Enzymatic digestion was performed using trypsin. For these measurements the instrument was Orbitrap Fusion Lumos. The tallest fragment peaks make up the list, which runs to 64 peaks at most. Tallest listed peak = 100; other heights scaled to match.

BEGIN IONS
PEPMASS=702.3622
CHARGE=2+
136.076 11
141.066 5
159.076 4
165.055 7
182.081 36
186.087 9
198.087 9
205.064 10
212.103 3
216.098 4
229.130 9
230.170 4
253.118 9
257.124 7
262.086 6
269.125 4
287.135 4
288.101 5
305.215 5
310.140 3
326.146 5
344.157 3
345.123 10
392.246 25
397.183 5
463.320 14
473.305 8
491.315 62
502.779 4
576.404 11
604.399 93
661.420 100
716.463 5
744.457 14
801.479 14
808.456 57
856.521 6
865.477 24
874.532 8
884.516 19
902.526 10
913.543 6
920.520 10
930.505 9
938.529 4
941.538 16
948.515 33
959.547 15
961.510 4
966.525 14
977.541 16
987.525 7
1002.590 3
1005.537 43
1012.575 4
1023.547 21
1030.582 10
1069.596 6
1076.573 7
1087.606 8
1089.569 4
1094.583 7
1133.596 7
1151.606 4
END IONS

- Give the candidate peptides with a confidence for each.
  (tmtpro)-SVIGM(ox)GTGAGAY [very strong, 99%]

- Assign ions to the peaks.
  {"y1": 182.081, "y2": 253.118, "y3": 310.140, "b1": 392.246, "b2": 491.315, "b3": 604.399, "b4": 661.420, "b5": 808.456, "b6": 865.477, "b7": 966.525, "b8": 1023.547, "b9": 1094.583, "b10": 1151.606, "b2-18": 473.305, "b5-64": 744.457, "b6-64": 801.479, "b7-64": 902.526, "b7-18": 948.515, "b8-64": 959.547, "b8-18": 1005.537, "b9-64": 1030.582, "b9-18": 1076.573, "b10-64": 1087.606, "b10-18": 1133.596, "a2": 463.320, "a3": 576.404, "a7": 938.529, "int. GT-18": 141.066, "int. GT": 159.076, "int. GAG": 186.087, "int. GTG-18": 198.087, "int. GM(ox)": 205.064, "int. GTG": 216.098, "int. GAGA": 257.124, "int. GM(ox)G": 262.086, "int. GTGA": 287.135, "imm(Y)": 136.076, "tag ion": 305.215}

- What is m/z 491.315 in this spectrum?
  Ion: b2. m/z: 491.315. Corresponds to the first 2 residues (SV), charge 1+.

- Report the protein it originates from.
  Protein NDRG1 (Ndrg1, Q62433), residues 133 to 144.